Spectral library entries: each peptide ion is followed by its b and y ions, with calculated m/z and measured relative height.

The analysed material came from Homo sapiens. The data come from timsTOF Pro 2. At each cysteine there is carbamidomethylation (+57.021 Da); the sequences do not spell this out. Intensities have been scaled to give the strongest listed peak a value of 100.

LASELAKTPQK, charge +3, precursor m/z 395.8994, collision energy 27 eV
{275.171, 42} [y2]
{372.224, 49} [y3]
{457.769, 57} [y8^2]
{473.272, 51} [y4]
{601.367, 70} [y5]
{672.404, 100} [y6]
{785.488, 80} [y7]
{914.531, 14} [y8]

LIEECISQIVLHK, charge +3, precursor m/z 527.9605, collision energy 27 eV
{227.175, 23} [b2]
{284.172, 24} [y2]
{356.218, 30} [b3]
{397.256, 53} [y3]
{412.753, 32} [y7^2]
{469.295, 23} [y8^2]
{485.261, 19} [b4]
{496.324, 52} [y4]
{549.310, 26} [y9^2]
{609.408, 29} [y5]
{613.832, 25} [y10^2]
{645.291, 18} [b5]
{678.353, 100} [y11^2]
{718.384, 20} [b12^2]
{734.895, 87} [y12^2]
{737.467, 16} [y6]
{758.375, 13} [b6]
{824.499, 66} [y7]
{845.407, 11} [b7]
{937.583, 24} [y8]
{973.466, 12} [b8]
{1097.614, 15} [y9]
{1185.618, 28} [b10]
{1226.656, 9} [y10]
{1355.699, 8} [y11]

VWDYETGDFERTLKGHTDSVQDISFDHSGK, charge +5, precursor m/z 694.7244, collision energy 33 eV
{286.155, 70} [b2]
{389.180, 74} [y7^2]
{401.182, 62} [b3]
{428.225, 48} [y4]
{445.722, 69} [y8^2]
{543.252, 56} [y5]
{567.265, 99} [y10^2]
{690.321, 53} [y6]
{768.352, 66} [y14^2]
{777.353, 100} [y7]
{890.437, 26} [y8]
{929.440, 59} [y17^2]
{967.955, 47} [b16^2]
{1005.464, 22} [y9]
{1036.506, 8} [y19^2]
{1113.452, 37} [b9]
{1119.509, 45} [b19^2]
{1133.522, 49} [y10]
{1232.591, 40} [y11]
{1434.650, 36} [y13]
{1685.766, 41} [y29^2]

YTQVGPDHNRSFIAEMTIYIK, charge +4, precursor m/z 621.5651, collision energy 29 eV
{265.118, 34} [b2]
{319.200, 65} [y5^2]
{384.720, 87} [y6^2]
{393.177, 38} [b3]
{423.260, 44} [y3]
{484.760, 24} [y8^2]
{492.245, 38} [b4]
{536.344, 100} [y4]
{637.392, 65} [y5]
{646.320, 49} [b6]
{701.829, 55} [b12^2]
{761.346, 33} [b7]
{768.432, 28} [y6]
{793.424, 33} [y13^2]
{793.889, 45} [b14^2]
{858.410, 50} [b15^2]
{897.475, 47} [y7]
{923.931, 42} [b16^2]
{967.993, 4} [y16^2]
{968.512, 4} [y8]
{974.455, 60} [b17^2]
{996.504, 9} [y17^2]
{1046.038, 42} [y18^2]